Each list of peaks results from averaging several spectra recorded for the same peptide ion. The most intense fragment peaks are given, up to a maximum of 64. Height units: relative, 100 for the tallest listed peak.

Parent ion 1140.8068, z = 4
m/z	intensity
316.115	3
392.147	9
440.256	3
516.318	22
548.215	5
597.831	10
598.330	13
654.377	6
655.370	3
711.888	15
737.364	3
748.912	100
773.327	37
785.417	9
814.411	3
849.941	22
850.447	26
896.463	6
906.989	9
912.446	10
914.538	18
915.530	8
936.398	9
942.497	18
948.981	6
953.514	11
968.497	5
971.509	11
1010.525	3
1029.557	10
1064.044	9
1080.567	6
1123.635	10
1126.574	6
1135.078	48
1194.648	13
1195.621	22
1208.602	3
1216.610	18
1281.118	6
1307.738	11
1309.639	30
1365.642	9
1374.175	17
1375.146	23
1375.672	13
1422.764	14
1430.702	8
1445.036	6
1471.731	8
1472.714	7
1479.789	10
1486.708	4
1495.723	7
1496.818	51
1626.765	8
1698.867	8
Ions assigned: 316.115 is internal-EGE, 392.147 is internal-DFE, 516.318 is y4, 597.831 is b11 2+, 598.330 is b11 2+ 13C, 654.377 is b12 2+, 711.888 is b13 2+, 748.912 is y13 2+, 785.417 is b14 2+, 849.941 is b15 2+, 850.447 is b15 2+ 13C, 912.446 is y16-H2O 2+, 914.538 is y8, 915.530 is y8 13C, 953.514 is b8, 1010.525 is b9, 1029.557 is y9, 1064.044 is b19 2+, 1123.635 is b10, 1126.574 is y10-H2O, 1194.648 is b11, 1208.602 is y21-H2O 2+, 1307.738 is b12, 1375.146 is y24 2+, 1422.764 is b13, 1445.036 is y38 3+, 1479.789 is y13-NH3, 1496.818 is y13, 1698.867 is b15
Peptide: VKPIRDEDGLAIDFEIEGEYPQFGN(deam)N(deam)DPRVDDLAVDLVER
ID confidence: 0.90
Modified residues: deamidation on N25 and deamidation on N26
Explained intensity: 58%
Cleavages seen: 15 of 39
Taxon: Escherichia coli

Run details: Origin (species): Escherichia coli. Fragmentation was carried out by HCD.